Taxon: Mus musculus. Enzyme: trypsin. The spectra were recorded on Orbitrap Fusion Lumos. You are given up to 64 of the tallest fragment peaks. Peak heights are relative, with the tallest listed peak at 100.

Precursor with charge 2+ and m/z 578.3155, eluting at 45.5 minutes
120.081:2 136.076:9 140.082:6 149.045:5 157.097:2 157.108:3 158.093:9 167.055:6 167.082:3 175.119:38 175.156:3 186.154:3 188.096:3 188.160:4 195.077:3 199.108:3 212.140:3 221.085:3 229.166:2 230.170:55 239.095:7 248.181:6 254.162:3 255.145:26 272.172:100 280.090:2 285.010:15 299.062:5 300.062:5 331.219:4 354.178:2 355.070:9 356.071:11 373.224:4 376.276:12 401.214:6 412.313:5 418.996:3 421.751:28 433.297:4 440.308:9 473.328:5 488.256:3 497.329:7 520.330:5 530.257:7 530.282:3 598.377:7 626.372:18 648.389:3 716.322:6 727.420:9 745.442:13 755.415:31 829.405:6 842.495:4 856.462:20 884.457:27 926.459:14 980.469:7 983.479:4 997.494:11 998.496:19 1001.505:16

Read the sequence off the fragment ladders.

For the precursor at m/z 578.3155 in charge state 2+, the neutral mass is 1154.616 Da.

From the C-terminus, the y series, with water plus one proton (19.018) as its origin:
y1 175.119: +156.101 = R
y2 272.172: +97.053 = P
y3 401.214: +129.042 = E
y4 530.257: +129.043 = E
y ion 716.322: +186.065 = possibly W, or A + D, or E + G
y ion 829.405: +113.083 = L/I
From the final y ion to the whole peptide (MH+): 326.22 = P with the terminal +229.16

Beginning at a proton (1.007), read the b ions from the N-terminus:
b2 440.308: +439.301 = possibly L/I + P, after taking off the terminal +229.16
b3 497.329: +57.021 = G
b4 626.372: +129.043 = E
b5 755.415: +129.043 = E
b6 884.457: +129.042 = E
The whole peptide (MH+ - H2O) lies 253.16 above the last b ion, matching possibly P + R

Match: [+229.1629]-PLGEEEPR, calculated mass 1154.613 Da. Note that the steps do not separate L from I.

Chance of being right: 99%
Identified fragments:
* 157.108 = y1-H2O
* 158.093 = y1-NH3
* 175.119 = y1
* 230.170 = whole tag
* 254.162 = y2-H2O
* 255.145 = y2-NH3
* 272.172 = y2
* 401.214 = y3
* 412.313 = a2
* 440.308 = b2
* 497.329 = b3
* 530.257 = y4
* 598.377 = a4
* 626.372 = b4
* 716.322 = y6
* 727.420 = a5
* 755.415 = b5
* 829.405 = y7
* 856.462 = a6
* 884.457 = b6